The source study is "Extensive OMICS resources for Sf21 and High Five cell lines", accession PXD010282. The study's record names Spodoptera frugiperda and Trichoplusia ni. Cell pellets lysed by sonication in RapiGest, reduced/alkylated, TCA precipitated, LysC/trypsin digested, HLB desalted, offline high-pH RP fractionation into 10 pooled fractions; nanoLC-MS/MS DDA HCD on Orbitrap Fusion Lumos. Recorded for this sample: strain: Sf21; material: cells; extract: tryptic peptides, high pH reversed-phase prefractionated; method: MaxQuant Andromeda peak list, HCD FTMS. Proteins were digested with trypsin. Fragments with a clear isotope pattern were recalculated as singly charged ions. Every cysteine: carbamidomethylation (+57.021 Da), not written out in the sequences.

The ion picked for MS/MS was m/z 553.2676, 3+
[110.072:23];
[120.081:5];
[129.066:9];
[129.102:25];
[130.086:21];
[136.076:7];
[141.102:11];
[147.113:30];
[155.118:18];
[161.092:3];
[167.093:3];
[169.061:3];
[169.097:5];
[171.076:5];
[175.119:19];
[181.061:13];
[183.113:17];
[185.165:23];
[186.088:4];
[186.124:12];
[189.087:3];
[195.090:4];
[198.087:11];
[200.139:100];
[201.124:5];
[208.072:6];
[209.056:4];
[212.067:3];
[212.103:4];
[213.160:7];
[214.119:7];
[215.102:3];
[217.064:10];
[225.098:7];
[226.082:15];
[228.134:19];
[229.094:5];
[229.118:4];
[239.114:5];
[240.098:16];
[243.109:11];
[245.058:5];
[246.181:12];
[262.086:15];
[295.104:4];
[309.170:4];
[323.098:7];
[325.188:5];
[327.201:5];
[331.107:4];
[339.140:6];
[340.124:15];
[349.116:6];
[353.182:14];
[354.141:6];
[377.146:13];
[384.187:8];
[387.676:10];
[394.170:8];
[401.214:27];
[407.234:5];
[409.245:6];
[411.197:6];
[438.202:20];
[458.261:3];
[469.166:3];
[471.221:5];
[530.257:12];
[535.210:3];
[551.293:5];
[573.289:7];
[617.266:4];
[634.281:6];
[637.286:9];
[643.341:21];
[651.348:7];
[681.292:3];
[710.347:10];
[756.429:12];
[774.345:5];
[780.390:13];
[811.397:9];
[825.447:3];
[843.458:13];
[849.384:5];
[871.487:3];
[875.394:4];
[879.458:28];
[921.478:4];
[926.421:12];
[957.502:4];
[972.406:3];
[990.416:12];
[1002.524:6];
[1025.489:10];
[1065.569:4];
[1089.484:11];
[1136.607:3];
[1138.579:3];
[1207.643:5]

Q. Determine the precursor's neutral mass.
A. 1656.781 Da. Working: subtract the proton mass 1.00728 from the m/z, then multiply by 3.

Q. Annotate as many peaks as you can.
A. 110.072 is imm(H), 129.102 is y1-H2O, 130.086 is y1-NH3, 147.113 is y1, 225.098 is b2-H2O, 226.082 is b2-NH3, 243.109 is b2, 327.201 is internal NVI, 339.140 is b3-H2O, 340.124 is b3-NH3, 354.141 is internal DTH, 387.676 is y6^2, 407.234 is y3, 438.202 is y7^2, 458.261 is y4-CH4SO, 469.166 is internal DTHD, 551.293 is b5-H2O, 573.289 is y5-CH4SO, 637.286 is y5, 651.348 is b6-NH3, 710.347 is y6-CH4SO, 774.345 is y6, 811.397 is y7-CH4SO, 875.394 is y7, 926.421 is y8-CH4SO, 972.406 is y8-H2O, 990.416 is y8, 1025.489 is y9-CH4SO, 1089.484 is y9, 1138.579 is y10-CH4SO

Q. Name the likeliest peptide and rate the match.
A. {"QNNVIVDTHDDM(+15.99)LK": 0.99}

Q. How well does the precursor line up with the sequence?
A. The calculated m/z comes out at 553.2665, for an error of +1.9 ppm.